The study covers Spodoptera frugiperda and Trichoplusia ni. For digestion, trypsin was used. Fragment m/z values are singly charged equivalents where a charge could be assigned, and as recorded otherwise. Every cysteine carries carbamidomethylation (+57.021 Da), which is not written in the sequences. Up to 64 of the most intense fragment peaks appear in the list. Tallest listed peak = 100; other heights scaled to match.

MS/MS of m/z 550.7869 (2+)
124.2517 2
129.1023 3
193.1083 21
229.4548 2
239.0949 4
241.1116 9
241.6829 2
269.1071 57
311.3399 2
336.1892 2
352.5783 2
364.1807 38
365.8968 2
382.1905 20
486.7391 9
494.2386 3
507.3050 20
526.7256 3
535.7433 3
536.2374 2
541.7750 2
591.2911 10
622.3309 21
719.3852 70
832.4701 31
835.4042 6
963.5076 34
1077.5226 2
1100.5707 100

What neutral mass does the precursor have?
Neutral mass: 1099.559 Da; formula: (m/z − 1.00728) × 2.

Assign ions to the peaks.
507.3050 (y4), 622.3309 (y5 +N(deam)), 719.3852 (y6 +P), 832.4701 (y7 +L), 963.5076 (y8 +M), 269.1071 (b2 +HM), 382.1905 (b3 +L), 129.1023 (y1-H2O), 364.1807 (b3-H2O), 241.1116 (a2), 1100.5707 (precursor)

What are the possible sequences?
HMLPN(deam)GFRK
Reliability: almost certain
Other possibilities: nothing close

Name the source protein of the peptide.
Large ribosomal subunit protein eL32 (RpL32, Q962T1, Spodoptera frugiperda), residues 67 to 75; it is shared, with other genes numbering 1.